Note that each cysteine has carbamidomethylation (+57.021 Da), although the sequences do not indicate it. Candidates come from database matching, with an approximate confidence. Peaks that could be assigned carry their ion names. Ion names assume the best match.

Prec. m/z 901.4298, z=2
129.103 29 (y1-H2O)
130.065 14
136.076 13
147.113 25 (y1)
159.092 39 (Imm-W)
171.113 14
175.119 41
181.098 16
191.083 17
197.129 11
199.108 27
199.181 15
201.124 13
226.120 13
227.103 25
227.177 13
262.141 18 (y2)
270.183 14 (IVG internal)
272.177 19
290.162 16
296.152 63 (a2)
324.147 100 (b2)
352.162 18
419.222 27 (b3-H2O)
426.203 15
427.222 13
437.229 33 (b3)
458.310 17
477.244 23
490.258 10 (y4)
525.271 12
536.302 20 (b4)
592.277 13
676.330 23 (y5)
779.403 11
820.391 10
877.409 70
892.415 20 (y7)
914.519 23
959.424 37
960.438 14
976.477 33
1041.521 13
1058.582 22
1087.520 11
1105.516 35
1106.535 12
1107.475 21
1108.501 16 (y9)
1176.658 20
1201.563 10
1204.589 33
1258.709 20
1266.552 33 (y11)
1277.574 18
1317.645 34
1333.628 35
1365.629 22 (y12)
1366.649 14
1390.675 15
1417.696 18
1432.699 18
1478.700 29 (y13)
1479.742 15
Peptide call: HWIVGTTDTDWDLDK 90%
Formula: C81H116N20O27
Calculated monoisotopic mass: 1800.8319 Da
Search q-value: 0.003
Protein's organism: Streptomyces rimosus
Order taken from the database: H1-W2, G5-T6, T7-D8, T9-D10, D12-L13
Probably co-isolated: GNPTVEVEVGLDDGSTGR [z=2] - 175.119 = y1, 477.244 = y5, 877.409 = y9, 976.477 = y10, 1105.516 = y11, 1204.589 = y12, 1333.628 = y13, 1432.699 = y14

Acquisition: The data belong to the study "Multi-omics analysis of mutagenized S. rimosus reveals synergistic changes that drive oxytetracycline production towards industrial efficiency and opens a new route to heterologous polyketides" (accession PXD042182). The sample was prepared from Streptomyces rimosus subsp. rimosus. Experimental condition: material: cells. Enzymatic digestion was performed using trypsin. Tandem mass spectra were obtained on Q Exactive HF. Multiply charged fragments may be listed at their singly charged m/z, since the data were charge-deconvoluted.